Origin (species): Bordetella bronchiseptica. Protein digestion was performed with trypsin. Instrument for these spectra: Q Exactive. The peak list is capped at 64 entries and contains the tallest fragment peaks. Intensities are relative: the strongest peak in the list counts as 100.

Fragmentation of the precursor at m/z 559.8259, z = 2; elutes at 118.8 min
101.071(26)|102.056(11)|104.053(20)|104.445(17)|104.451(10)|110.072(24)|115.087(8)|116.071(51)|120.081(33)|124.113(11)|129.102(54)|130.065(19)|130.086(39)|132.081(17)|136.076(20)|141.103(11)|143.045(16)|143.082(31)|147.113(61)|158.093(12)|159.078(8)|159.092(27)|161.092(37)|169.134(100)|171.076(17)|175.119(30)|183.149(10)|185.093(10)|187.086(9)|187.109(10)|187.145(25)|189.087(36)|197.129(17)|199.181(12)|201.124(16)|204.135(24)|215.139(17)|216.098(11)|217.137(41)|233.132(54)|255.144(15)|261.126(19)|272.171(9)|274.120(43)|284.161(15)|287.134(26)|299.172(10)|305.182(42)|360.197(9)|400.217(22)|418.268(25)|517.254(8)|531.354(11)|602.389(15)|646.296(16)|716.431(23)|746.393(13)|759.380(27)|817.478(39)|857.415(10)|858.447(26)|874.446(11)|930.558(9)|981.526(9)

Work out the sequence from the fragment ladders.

The precursor has m/z 559.8259 and charge 2+, which gives a neutral mass of 1117.637 Da.

The y-ion series, read from the C-terminus, with a start of 19.018 (water plus a proton):
y1 147.113: +128.095 = K
y3 305.182: +158.069 = tentatively A + S, or G + T, order unknown
y4 418.268: +113.086 = L/I
y5 531.354: +113.086 = L/I
y6 602.389: +71.035 = A
y7 716.431: +114.042 = N
y8 817.478: +101.047 = T
y9 930.558: +113.080 = L/I
Delta mass, final y ion to intact peptide (MH+): 188.09 = tentatively S + T, order unknown

Reading, N- to C-terminus: [188.09]LTNALL[158.069]K (unresolved stretches are given as masses). L is written for L/I.

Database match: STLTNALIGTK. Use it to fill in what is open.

188.09 = ST (calculated 188.080)
158.069 = GT (calculated 158.069)
Calculated mass 1117.634 Da; observed 1117.637 Da.

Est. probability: 0.99
Peak labels:
147.113 y1
129.102 y1-H2O
305.182 y3
817.478 y8
130.086 y1-NH3
161.092 a2
189.087 b2
287.134 int(TNA)
418.268 y4
716.431 y7
400.217 int(LTNA)
171.076 b2-H2O
284.161 b3-H2O
602.389 y6
531.354 y5
299.172 int(NAL)
930.558 y9
Further peaks fit a co-eluting peptide: M(+15.99)IVIEMNPR (2+), giving y1 175.119, b2 261.126, y2 272.171, b3 360.197, y4 517.254, y5 646.296, y6 759.380, y7 858.447